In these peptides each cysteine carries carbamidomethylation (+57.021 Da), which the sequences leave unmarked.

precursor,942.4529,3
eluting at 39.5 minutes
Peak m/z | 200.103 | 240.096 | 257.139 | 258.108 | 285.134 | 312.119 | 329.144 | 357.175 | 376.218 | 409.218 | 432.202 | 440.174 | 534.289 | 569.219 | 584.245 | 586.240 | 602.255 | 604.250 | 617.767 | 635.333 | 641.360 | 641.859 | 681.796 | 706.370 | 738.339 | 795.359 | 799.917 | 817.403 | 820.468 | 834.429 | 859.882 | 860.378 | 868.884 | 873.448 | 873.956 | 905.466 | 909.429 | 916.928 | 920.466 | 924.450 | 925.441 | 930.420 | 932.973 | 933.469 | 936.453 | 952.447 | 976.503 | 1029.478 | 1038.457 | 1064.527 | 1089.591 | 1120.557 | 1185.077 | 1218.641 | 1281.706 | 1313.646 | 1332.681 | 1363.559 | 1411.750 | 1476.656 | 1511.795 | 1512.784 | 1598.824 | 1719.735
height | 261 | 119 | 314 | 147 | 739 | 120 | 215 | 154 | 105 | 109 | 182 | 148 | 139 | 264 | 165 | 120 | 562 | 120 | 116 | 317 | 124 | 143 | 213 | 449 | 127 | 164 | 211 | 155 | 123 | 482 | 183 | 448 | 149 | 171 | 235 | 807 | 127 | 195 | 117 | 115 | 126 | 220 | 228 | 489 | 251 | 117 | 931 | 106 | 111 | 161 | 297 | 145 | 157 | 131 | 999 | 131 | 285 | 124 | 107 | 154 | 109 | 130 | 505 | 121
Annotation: 376.218 = y4; 534.289 = y6; 635.333 = y7; 706.370 = y8; 834.429 = y9; 905.466 = y10; 976.503 = y11; 1089.591 = y12; 1218.641 = y13; 1332.681 = y14; 920.466 = y18²⁺; 1120.557 = y22²⁺; 1185.077 = y23²⁺; 1313.646 = y25²⁺; 200.103 = b2; 329.144 = b3; 586.240 = b5; 868.884 = b15²⁺; 925.441 = b16²⁺; 817.403 = y9-NH3; 312.119 = b3-NH3; 440.174 = b4-NH3; 569.219 = b5-NH3; 617.767 = b11-H2O²⁺; 1363.559 = b12-NH3; 681.796 = b12-H2O²⁺; 1476.656 = b13-NH3; 738.339 = b13-H2O²⁺; 795.359 = b14-H2O²⁺; 1719.735 = b15-NH3; 859.882 = b15-H2O²⁺; 860.378 = b15-NH3²⁺; 916.928 = b16-NH3²⁺; 952.447 = b17-NH3²⁺; 936.453 = prec-H2O³⁺; 240.096 = internal-EQ-H2O; 258.108 = internal-EQ; 357.175 = internal-INE
Possible sequences:
1) QAEQELTDAHEQINELAAQATSASAAK [very strong]
Molecular formula: C116H189N35O47; Monoisotopic mass: 2824.3475 Da; Precursor error: -3.8 ppm; Matched intensity: 57%; Bond coverage: 15 of 26; Order taken from the database: Q1-A2, L6-A9, H10-I13, S22-A23, S24-K27
Likely also present: HFSTEPHNLLNLASFR, charge 2, m/z 941.98; its peaks: 285.134 = b2; 409.218 = y3; 602.255 = b5; 820.468 = y7; 1281.706 = y11; 1511.795 = y13; 1598.824 = y14

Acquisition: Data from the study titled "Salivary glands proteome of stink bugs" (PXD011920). Experimental condition: material: salivary glands (mature females); extract: soluble protein, trypsin digest. Protease used: trypsin. Instrument for these spectra: Q Exactive Plus.